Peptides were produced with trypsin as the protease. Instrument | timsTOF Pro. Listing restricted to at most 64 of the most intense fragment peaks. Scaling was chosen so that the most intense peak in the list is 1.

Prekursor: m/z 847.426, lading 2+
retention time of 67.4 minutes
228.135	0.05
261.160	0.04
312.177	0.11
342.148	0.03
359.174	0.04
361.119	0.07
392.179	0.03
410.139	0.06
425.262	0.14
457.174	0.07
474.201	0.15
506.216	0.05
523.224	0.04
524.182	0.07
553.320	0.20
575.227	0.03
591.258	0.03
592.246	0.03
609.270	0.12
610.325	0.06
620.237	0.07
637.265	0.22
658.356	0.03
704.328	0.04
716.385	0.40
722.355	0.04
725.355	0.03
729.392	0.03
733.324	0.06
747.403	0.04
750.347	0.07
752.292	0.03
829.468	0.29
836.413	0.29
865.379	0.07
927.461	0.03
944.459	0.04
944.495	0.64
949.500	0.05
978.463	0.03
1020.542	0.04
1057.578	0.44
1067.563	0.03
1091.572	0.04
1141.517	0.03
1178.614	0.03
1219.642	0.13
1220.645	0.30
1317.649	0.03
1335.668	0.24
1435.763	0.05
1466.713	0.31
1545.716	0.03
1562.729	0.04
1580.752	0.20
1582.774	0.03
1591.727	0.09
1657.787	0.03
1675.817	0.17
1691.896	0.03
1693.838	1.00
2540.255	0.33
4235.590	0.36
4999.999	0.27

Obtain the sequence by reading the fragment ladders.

In neutral form, the 2+ precursor at m/z 847.426 has a mass of 1692.837 Da.

y ladder (C-terminus first), start = water + proton (19.018):
y2 312.177: +293.159 = a mass that would fit H + R
y3 425.262: +113.085 = L/I
y4 553.320: +128.058 = Q
y5 716.385: +163.065 = Y
y6 829.468: +113.083 = L/I
y7 944.495: +115.027 = D
y8 1057.578: +113.083 = L/I
y9 1220.645: +163.067 = Y
y10 1335.668: +115.023 = D
y11 1466.713: +131.045 = M
y12 1580.752: +114.039 = N
Last y ion to whole peptide (MH+): 113.09 = L/I

For the b series, read from the N-terminus and start from a proton (1.007):
b2 228.135: +227.128 = a mass that would fit A + R, or L/I + N, or Q + V
b3 359.174: +131.039 = M
b4 474.201: +115.027 = D
b5 637.265: +163.064 = Y
b6 750.347: +113.082 = L/I
b7 865.379: +115.032 = D
b8 978.463: +113.084 = L/I
b9 1141.517: +163.054 = Y

The steps fix LNMDYLDLYQL[gap 293.159], where a mass stands for residues that they leave open. Leu and Ile weigh the same, so both are written L.

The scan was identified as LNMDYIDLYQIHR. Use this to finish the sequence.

HR accounts for the 293.159 gap (calc. 293.160).
Its calculated mass is 1692.829 Da, and the precursor gives 1692.837.

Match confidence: 0.99
Peak labels:
228.135 → b2
312.177 → y2
342.148 → b3-NH3
359.174 → b3
361.119 → int. NMD
392.179 → int. DYI
410.139 → int. MDY
425.262 → y3
457.174 → b4-NH3
474.201 → b4
523.224 → int. MDYI
524.182 → int. NMDY
553.320 → y4
609.270 → a5
620.237 → b5-NH3
637.265 → b5
716.385 → y5
722.355 → a6
733.324 → b6-NH3
750.347 → b6
829.468 → y6
865.379 → b7
927.461 → y7-NH3
944.495 → y7
978.463 → b8
1057.578 → y8
1141.517 → b9
1220.645 → y9
1317.649 → y10-H2O
1335.668 → y10
1466.713 → y11
1562.729 → y12-H2O
1580.752 → y12
1693.838 → precursor